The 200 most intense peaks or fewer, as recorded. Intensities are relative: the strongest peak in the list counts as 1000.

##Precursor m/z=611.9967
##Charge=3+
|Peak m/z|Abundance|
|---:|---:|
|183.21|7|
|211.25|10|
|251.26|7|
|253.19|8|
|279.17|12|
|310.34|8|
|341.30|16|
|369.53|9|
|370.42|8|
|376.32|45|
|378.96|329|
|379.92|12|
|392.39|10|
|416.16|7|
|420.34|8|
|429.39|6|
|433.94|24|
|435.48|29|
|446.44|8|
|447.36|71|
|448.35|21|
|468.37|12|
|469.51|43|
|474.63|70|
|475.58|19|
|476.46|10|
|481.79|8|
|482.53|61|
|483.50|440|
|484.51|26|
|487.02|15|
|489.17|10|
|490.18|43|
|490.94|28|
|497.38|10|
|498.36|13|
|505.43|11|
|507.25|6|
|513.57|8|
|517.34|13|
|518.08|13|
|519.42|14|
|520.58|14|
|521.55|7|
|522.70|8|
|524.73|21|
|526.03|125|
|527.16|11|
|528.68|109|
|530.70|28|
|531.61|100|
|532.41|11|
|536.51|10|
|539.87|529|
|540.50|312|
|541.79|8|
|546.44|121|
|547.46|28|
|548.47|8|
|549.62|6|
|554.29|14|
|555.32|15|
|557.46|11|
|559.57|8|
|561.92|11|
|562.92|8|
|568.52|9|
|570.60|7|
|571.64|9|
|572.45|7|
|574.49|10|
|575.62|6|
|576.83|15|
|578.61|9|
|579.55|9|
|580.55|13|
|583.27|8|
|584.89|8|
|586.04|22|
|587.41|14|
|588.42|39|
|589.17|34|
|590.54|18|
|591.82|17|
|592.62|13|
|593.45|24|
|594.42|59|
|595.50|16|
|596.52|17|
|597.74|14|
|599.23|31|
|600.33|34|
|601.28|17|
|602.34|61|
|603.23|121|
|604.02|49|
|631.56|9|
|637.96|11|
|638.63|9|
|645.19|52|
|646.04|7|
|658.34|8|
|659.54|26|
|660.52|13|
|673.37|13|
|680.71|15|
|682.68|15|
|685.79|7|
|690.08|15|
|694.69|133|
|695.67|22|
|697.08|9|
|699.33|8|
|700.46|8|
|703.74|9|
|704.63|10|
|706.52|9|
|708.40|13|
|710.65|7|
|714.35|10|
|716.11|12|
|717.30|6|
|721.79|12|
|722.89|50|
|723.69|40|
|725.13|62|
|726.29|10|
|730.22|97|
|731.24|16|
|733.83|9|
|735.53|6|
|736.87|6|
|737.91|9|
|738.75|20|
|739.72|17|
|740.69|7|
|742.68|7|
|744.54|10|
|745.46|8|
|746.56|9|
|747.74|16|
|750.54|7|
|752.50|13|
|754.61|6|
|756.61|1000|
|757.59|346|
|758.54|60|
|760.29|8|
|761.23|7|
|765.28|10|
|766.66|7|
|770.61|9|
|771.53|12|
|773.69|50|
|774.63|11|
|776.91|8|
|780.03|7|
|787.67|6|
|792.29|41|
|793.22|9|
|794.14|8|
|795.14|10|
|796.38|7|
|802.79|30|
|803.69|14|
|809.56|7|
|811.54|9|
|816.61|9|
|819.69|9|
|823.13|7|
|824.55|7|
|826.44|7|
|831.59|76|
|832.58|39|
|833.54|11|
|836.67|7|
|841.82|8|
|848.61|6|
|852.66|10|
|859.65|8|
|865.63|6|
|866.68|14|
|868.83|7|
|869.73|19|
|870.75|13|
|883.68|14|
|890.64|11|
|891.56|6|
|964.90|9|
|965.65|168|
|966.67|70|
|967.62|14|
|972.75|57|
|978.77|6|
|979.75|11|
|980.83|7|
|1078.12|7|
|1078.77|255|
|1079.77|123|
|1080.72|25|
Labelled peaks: 376.32 = y3, 378.96 = y7++, 433.94 = b9++, 435.48 = y8++, 447.36 = y4, 448.35 = y4 13C, 483.50 = b10++, 539.87 = b11++, 546.44 = y5, 547.46 = y5 13C, 588.42 = b12++, 645.19 = b13++, 659.54 = y6, 660.52 = y6 13C, 694.69 = b14++, 730.22 = b15++, 756.61 = y7, 757.59 = y7 13C, 773.69 = b16++, 802.79 = y16++, 965.65 = b10, 966.67 = b10 13C, 1078.77 = b11, 1079.77 = b11 13C
Leading candidate: VMQGHAGANVIPLVASNR
P(correct): 99%
Modifications: none; Precursor error: +0.2 ppm; Intensity explained: 55%; Bond coverage: 9 of 17; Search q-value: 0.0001; From protein: N-carbamoylputrescine amidase (SELMODRAFT_185983, D8T6U8); Organism: Selaginella moellendorffii; Order not shown by the fragments: V1-M2, Q3-N9, N17-R18

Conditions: Organism of origin: Selaginella moellendorffii. Recorded for this sample: run type: fraction series; material: green tissue; extract: native protein extract, size exclusion chromatography; fraction: SEC fraction 26. Enzymatic digestion was performed using trypsin. Measured on Orbitrap Fusion Lumos. Fragments were measured at unit resolution, so match them within 0.5 m/z.